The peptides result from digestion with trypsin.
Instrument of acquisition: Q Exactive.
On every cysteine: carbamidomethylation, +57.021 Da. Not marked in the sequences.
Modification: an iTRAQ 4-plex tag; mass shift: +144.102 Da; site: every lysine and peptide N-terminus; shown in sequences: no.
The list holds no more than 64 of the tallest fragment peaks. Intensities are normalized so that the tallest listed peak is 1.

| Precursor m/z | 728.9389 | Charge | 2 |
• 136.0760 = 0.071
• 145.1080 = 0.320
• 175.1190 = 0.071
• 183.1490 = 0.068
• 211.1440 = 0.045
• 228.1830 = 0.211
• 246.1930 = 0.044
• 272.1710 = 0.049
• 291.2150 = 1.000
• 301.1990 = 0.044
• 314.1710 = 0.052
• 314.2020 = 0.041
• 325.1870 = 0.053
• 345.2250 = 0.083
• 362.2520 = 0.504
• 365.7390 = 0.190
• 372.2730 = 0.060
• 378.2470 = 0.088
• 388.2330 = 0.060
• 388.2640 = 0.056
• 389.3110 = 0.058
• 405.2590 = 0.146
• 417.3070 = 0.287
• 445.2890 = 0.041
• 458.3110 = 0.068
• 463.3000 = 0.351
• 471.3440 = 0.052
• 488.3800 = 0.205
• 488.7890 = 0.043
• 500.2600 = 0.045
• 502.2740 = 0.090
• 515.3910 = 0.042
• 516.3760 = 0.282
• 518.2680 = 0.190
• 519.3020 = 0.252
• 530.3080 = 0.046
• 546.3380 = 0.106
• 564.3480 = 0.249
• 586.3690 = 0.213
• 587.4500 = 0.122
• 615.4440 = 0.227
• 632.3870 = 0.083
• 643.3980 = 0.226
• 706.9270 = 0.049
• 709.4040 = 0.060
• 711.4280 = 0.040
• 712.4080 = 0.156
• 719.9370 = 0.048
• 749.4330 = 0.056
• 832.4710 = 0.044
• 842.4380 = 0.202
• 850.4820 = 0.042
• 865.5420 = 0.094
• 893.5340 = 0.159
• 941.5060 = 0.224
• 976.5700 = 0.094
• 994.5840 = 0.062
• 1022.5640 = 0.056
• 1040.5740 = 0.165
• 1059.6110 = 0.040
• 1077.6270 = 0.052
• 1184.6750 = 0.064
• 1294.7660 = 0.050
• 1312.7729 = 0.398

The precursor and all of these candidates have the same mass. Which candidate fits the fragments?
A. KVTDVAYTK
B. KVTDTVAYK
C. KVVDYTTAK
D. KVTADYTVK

C; KVVDYTTAK. b and y ions with a match: 5 for A, 5 for B, 13 for C and 5 for D.

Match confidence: 0.99
Fragment annotation: Y immonium at 136.0760, tag ion at 145.1080, y1 at 291.2150, int VVD at 314.1710, y2-NH3 at 345.2250, y2 at 362.2520, b4²⁺ at 365.7390, a1 at 389.3110, b1 at 417.3070, y3-H2O at 445.2890, y3 at 463.3000, a2 at 488.3800, b6-H2O²⁺ at 488.7890, b2 at 516.3760, y4-H2O at 546.3380, y4 at 564.3480, a3 at 587.4500, b3 at 615.4440, y5-H2O at 709.4040, parent-H2O²⁺ at 719.9370, y6 at 842.4380, a5 at 865.5420, b5 at 893.5340, y7 at 941.5060, b6-H2O at 976.5700, b6 at 994.5840, y8-H2O at 1022.5640, y8 at 1040.5740, b7-H2O at 1077.6270